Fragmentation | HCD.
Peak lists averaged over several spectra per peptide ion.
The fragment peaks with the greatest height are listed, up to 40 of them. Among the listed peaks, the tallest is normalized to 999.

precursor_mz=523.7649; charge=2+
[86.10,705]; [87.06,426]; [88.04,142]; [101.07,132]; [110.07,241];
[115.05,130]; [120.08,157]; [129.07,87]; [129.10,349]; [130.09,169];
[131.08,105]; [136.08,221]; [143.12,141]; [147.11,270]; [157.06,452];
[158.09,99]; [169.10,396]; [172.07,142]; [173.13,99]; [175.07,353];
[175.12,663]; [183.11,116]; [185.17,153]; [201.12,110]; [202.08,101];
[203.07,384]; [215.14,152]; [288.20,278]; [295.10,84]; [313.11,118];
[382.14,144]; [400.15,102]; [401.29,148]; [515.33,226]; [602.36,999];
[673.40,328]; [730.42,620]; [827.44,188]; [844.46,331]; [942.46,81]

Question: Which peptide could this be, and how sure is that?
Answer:
* SDNGASNLLR | 0.99

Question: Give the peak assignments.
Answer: 175.12 (y1 +R) | 288.20 (y2 +L) | 401.29 (y3 +L) | 515.33 (y4 +N) | 602.36 (y5 +S) | 673.40 (y6 +A) | 730.42 (y7 +G) | 844.46 (y8 +N) | 203.07 (b2 +SD) | 158.09 (y1-17) | 827.44 (y8-17) | 942.46 (y9-17) | 175.07 (a2) | 101.07 (internal-GA-28) | 129.07 (internal-GA) | 172.07 (internal-NG) | 202.08 (internal-SN) | 86.10 (imm(L/I)) | 87.06 (imm(N)) | 88.04 (imm(D))

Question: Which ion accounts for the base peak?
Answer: m/z 602.36 is due to y5, that is, the last 5 residues (SNLLR), charge 1+.

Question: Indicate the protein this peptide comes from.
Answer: Modulator of FtsH protease HflK (hflK, P0ABC7), residues 369 to 378.